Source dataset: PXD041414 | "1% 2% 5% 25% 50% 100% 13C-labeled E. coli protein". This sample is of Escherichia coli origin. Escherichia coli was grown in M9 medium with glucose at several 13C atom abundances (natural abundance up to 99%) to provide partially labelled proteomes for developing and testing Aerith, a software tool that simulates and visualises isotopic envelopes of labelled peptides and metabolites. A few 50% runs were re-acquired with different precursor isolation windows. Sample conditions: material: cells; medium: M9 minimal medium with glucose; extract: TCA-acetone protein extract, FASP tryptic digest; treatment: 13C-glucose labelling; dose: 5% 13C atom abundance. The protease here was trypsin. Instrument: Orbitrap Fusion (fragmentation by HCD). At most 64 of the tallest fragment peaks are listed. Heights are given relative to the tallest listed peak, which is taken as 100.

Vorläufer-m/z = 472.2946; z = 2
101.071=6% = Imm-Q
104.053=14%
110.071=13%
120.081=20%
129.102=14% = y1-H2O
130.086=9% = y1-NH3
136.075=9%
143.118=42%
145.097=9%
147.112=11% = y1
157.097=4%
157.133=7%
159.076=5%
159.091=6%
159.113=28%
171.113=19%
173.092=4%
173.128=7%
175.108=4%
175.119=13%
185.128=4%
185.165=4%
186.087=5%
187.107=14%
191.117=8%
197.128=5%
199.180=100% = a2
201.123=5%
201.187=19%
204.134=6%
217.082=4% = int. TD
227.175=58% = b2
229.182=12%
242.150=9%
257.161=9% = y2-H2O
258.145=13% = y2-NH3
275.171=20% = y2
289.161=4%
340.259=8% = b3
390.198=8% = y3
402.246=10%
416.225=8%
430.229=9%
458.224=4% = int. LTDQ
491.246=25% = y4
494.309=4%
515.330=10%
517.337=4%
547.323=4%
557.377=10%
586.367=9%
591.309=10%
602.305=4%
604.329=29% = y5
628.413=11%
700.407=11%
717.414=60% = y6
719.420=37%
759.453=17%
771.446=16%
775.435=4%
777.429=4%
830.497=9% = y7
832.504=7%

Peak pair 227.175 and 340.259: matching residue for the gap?
A difference of 113.084 is observed; it matches leucine or isoleucine (L/I), residue mass 113.084.

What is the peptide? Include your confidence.
LLLLTDQK
ID confidence: firm, 99%
Likely also present: GIANALLNR, charge 2, m/z 471.28; its peaks: b2 171.113, y1 175.119, b3 242.150, y2 289.161, y3 402.246, y4 515.330, y5 586.367, y6 700.407, y7 771.446